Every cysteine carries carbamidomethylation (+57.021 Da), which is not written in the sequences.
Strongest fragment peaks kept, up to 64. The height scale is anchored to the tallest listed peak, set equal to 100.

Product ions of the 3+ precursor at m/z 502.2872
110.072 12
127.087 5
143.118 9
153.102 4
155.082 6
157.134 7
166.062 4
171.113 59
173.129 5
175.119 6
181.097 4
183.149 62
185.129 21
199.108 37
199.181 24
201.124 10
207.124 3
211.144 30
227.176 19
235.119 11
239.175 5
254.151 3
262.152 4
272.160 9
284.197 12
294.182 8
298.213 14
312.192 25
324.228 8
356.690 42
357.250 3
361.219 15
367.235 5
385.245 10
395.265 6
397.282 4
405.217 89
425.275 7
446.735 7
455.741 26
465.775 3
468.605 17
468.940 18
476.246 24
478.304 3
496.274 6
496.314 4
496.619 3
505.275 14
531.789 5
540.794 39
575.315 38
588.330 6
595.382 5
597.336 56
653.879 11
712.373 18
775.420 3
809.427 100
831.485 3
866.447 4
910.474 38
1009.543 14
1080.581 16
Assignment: TPILAVTPHVDVSR [99%]
Calculated mass: 1503.8409 Da | Error: -0.8 ppm | Species: Synechocystis sp. | Order taken from the database: none
Ions assigned:
| m/z | ion |
|---|---|
| 175.119 | y(1) |
| 262.152 | y(2) |
| 361.219 | y(3) |
| 476.246 | y(4) |
| 575.315 | y(5) |
| 712.373 | y(6) |
| 356.690 | y(6)^2 |
| 809.427 | y(7) |
| 405.217 | y(7)^2 |
| 910.474 | y(8) |
| 455.741 | y(8)^2 |
| 1009.543 | y(9) |
| 505.275 | y(9)^2 |
| 1080.581 | y(10) |
| 540.794 | y(10)^2 |
| 597.336 | y(11)^2 |
| 653.879 | y(12)^2 |
| 468.605 | y(13)^3 |
| 199.108 | b(2) |
| 312.192 | b(3) |
| 425.275 | b(4) |
| 496.314 | b(5) |
| 595.382 | b(6) |
| 465.775 | b(9)^2 |
| 446.735 | y(8)-H2O^2 |
| 531.789 | y(10)-H2O^2 |
| 588.330 | y(11)-H2O^2 |
| 181.097 | b(2)-H2O |
| 294.182 | b(3)-H2O |
| 478.304 | b(5)-H2O |
| 171.113 | a(2) |
| 284.197 | a(3) |
| 397.282 | a(4) |
| 157.134 | internal LA-CO |
| 173.129 | internal VT-CO |
| 183.149 | internal PI-CO |
| 185.129 | internal LA |
| 199.181 | internal IL-CO |
| 201.124 | internal VT |
| 207.124 | internal PH-CO |
| 211.144 | internal PI |
| 227.176 | internal IL |
| 235.119 | internal PH |
| 254.151 | internal AVT-H2O |
| 272.160 | internal AVT |
| 298.213 | internal ILA |
| 324.228 | internal PIL |
| 385.245 | internal LAVT |
| 395.265 | internal PILA |
| 110.072 | Imm-H |
| 468.940 | y(13)^3 M+1 |

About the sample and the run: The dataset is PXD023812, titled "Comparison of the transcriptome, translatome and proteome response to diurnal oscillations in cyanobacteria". The sample material stems from Synechocystis sp. PCC 6803 substr. GT-I. Peptides were produced with trypsin as the protease. MS/MS on Q Exactive HF, fragmentation by HCD.